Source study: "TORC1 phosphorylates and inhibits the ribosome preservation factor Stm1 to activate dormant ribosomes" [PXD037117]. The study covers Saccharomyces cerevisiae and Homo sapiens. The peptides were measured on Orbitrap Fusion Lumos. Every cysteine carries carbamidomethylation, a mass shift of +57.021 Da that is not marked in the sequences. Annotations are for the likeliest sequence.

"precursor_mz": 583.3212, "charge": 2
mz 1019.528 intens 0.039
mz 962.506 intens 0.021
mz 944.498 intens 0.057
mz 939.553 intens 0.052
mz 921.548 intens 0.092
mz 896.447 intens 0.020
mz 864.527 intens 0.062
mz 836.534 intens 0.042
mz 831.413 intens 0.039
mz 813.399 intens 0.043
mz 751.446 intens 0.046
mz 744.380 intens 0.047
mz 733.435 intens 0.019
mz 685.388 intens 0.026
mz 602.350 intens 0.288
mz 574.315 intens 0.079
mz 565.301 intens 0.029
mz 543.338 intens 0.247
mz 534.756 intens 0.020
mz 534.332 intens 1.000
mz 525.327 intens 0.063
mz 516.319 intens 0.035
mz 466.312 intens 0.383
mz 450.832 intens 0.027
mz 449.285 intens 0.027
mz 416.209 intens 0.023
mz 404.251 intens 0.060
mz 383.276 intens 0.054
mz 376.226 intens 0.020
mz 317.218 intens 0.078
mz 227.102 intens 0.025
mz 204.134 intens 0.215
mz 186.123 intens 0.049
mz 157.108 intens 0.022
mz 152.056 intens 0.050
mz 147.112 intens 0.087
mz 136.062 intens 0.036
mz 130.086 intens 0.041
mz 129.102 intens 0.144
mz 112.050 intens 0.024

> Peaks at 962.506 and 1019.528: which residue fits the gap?
The residue matching the gap of 57.022 is glycine (G), residue mass 57.021.

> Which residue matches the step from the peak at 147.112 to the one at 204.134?
The observed gap, 57.022, agrees with the residue mass of glycine (G), 57.021.

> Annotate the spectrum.
147.112 [y(1) +K]; 204.134 [y(2) +G]; 317.218 [y(3) +L]; 404.251 [y(4) +S]; 602.350 [y(6) +PT]; 896.447 [y(8) +LT(+79.97)]; 383.276 [b(3) +RIL]; 962.506 [b(8)]; 1019.528 [b(9) +G]; 129.102 [y(1)-H2O]; 130.086 [y(1)-NH3]; 186.123 [y(2)-H2O]; 685.388 [y(7)-H3PO4]; 466.312 [b(4)-H3PO4]; 744.380 [b(6)-H2O]; 751.446 [b(7)-H3PO4]; 831.413 [b(7)-H2O]; 376.226 [b(7)-H3PO4^2]; 416.209 [b(7)-H2O^2]; 864.527 [b(8)-H3PO4]; 944.498 [b(8)-H2O]; 921.548 [b(9)-H3PO4]; 534.332 [parent-H3PO4^2]; 574.315 [parent-H2O^2]

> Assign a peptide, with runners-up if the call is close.
1) RILT(+79.97)PTSLGK 99%

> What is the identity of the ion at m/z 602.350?
The peak at m/z 602.350 belongs to y(6), i.e. the last 6 residues (PTSLGK), charge 1+.